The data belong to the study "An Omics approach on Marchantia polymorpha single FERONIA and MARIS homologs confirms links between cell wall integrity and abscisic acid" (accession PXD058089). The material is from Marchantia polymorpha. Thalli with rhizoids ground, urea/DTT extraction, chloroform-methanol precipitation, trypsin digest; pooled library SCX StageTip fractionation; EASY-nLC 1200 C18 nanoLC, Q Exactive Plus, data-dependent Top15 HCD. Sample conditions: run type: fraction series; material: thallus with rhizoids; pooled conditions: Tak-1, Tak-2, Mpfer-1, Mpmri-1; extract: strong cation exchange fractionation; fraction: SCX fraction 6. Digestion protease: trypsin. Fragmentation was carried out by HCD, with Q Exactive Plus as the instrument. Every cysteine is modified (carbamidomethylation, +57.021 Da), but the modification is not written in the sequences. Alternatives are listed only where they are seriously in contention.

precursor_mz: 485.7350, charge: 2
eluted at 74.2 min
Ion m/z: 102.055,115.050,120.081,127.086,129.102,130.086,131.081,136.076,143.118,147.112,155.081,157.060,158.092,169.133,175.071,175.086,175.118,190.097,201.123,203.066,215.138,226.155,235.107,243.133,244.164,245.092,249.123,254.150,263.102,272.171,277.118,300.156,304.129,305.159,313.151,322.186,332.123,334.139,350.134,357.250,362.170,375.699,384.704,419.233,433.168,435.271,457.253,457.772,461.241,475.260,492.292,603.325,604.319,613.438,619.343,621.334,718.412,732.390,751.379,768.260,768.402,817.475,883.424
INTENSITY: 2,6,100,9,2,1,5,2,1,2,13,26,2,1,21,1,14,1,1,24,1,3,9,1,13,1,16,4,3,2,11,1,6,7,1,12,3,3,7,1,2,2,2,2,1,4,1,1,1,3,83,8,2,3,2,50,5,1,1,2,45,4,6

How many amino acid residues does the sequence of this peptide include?
8 residues in total.

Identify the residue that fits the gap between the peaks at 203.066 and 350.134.
The step is 147.068; phenylalanine (F) has residue mass 147.068 and matches it.

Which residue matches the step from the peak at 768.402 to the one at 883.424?
The match is aspartate (D): gap 115.022, residue mass 115.027.

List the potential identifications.
SDFEGIFR, 99%

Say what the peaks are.
y1 175.118
y2 322.186
y3 435.271
y4 492.292
y5 621.334
y6 768.402
y6^2 384.704
y7 883.424
b2 203.066
b3 350.134
y1-NH3 158.092
y2-NH3 305.159
y4-NH3 475.260
y5-H2O 603.325
y6-NH3 751.379
y6-H2O^2 375.699
b3-H2O 332.123
a2 175.071
internal-DF-CO 235.107
internal-FE-CO 249.123
internal-DF 263.102
internal-FE 277.118
internal-EGI 300.156
internal-FEG 334.139
immonium E 102.055
immonium F 120.081